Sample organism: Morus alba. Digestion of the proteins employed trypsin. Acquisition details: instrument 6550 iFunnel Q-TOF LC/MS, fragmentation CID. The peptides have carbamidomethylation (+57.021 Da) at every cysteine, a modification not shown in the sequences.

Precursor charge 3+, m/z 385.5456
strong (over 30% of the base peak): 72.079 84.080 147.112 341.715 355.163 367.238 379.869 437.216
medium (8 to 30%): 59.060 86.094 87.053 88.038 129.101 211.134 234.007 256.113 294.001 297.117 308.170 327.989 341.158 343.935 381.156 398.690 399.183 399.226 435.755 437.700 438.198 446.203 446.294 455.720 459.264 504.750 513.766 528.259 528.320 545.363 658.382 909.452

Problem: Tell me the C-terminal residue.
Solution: Lysine, K.

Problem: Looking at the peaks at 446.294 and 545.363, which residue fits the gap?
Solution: Gap of 99.069 observed, consistent with residue mass 99.068 for valine (V).

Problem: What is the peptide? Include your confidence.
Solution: KNDDHVSLVK
Confidence: 99%
Other candidates: none

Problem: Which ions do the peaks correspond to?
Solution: 147.112 is y1, 446.294 is y4, 545.363 is y5, 341.715 is y6^2, 399.226 is y7^2, 513.766 is y9^2, 355.163 is b6^2, 398.690 is b7^2, 909.452 is b8, 504.750 is b9^2, 129.101 is y1-H2O, 297.117 is b5-NH3^2, 379.869 is prec-NH3^3, 72.079 is immonium V, 84.080 is immonium K-NH3, 86.094 is immonium L/I, 88.038 is immonium D

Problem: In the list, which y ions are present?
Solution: y1, y4, y5, y6, y7 and y9.

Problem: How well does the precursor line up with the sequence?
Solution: The m/z should be 385.5437 in theory, so the error is +5.0 ppm.

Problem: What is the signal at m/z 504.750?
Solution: m/z 504.750 is assigned as b9^2, that is, the first 9 residues (KNDDHVSLV), charge 2+.